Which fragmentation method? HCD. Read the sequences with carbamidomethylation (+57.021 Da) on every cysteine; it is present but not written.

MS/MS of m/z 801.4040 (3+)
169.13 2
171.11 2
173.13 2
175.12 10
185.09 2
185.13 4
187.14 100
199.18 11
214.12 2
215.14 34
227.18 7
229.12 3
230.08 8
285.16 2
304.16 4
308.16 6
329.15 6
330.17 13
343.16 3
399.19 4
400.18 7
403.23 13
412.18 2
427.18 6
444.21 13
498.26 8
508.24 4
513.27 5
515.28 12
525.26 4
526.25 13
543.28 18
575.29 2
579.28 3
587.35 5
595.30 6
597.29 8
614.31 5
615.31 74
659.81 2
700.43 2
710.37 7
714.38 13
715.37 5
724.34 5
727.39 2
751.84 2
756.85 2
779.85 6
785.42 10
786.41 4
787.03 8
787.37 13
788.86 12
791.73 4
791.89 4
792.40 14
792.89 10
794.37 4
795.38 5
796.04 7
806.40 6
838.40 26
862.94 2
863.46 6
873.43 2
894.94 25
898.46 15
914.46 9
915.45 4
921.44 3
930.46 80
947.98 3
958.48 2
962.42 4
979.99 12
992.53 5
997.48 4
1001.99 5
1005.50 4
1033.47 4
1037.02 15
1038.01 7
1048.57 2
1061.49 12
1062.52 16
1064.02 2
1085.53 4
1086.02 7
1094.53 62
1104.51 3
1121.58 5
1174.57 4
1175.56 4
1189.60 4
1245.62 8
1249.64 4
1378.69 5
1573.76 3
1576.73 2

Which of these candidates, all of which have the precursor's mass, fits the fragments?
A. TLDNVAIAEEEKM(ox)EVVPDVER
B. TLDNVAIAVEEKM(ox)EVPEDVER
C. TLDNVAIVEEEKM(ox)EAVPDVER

C

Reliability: 99%
Marked peaks:
* 175.12 = y1+
* 304.16 = y2+
* 403.23 = y3+
* 615.31 = y5+
* 308.16 = y5++
* 714.38 = y6+
* 785.42 = y7+
* 914.46 = y8+
* 1061.49 = y9+
* 1189.60 = y10+
* 595.30 = y10++
* 659.81 = y11++
* 724.34 = y12++
* 1576.73 = y13+
* 788.86 = y13++
* 838.40 = y14++
* 894.94 = y15++
* 930.46 = y16++
* 979.99 = y17++
* 1037.02 = y18++
* 1094.53 = y19++
* 215.14 = b2+
* 330.17 = b3+
* 444.21 = b4+
* 543.28 = b5+
* 614.31 = b6+
* 779.85 = y13-H2O++
* 806.40 = y14-CH4SO++
* 862.94 = y15-CH4SO++
* 898.46 = y16-CH4SO++
* 921.44 = y16-H2O++
* 1085.53 = y19-H2O++
* 1086.02 = y19-NH3++
* 427.18 = b4-NH3+
* 525.26 = b5-H2O+
* 526.25 = b5-NH3+
* 597.29 = b6-NH3+
* 710.37 = b7-NH3+
* 187.14 = a2+
* 515.28 = a5+
* 171.11 = internal VA
* 185.13 = internal AI
* 214.12 = internal NV
* 229.12 = internal LD
* 230.08 = internal DN
* 285.16 = internal NVA
* 329.15 = internal DNV
* 343.16 = internal LDN
* 400.18 = internal DNVA